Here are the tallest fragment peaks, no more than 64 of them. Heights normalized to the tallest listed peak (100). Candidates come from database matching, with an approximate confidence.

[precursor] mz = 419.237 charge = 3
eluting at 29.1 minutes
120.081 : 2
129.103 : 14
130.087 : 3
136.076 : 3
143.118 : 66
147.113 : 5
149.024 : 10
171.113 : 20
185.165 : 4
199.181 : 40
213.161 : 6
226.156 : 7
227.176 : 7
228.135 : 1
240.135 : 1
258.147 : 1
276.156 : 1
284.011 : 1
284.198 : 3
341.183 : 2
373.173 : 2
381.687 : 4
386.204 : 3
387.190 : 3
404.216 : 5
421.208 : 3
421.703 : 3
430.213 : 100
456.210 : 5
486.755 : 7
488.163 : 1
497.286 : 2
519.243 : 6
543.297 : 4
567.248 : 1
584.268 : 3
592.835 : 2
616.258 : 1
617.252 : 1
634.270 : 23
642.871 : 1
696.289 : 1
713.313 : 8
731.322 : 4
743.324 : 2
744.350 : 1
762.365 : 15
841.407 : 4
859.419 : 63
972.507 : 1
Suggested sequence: AVLIPKDDQEK
ID confidence: almost certain
Modified residues: none
Bonds covered: 10 of 10
Organism: Homo sapiens
Explained peaks:
* 430.213 = y7++
* 143.118 = a2
* 859.419 = y7
* 199.181 = int(LI-CO)
* 634.270 = y5
* 171.113 = b2
* 762.365 = y6
* 129.103 = y1-H2O
* 713.313 = int(PKDDQE)
* 486.755 = y8++
* 226.156 = int(PK)
* 227.176 = int(LI)
* 213.161 = int(VL)
* 519.243 = y4
* 456.210 = int(PKDD)
* 147.113 = y1
* 404.216 = y3
* 543.297 = y9++
* 841.407 = y7-H2O
* 381.687 = y6++
* 185.165 = int(VL-CO)
* 387.190 = y3-NH3
* 584.268 = int(PKDDQ)
* 421.703 = y7-NH3++
* 386.204 = y3-H2O
* 284.198 = b3
* 130.087 = y1-NH3
* 421.208 = y7-H2O++
* 341.183 = int(PKD)
* 373.173 = y6-NH3++
* 592.835 = y10++
* 276.156 = y2
* 258.147 = y2-H2O
* 744.350 = y6-H2O
* 972.507 = y8
* 616.258 = y5-H2O
* 488.163 = int(DDQE)

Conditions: Species: Homo sapiens. Enzyme used for proteolysis: trypsin. Method used for fragmentation: HCD.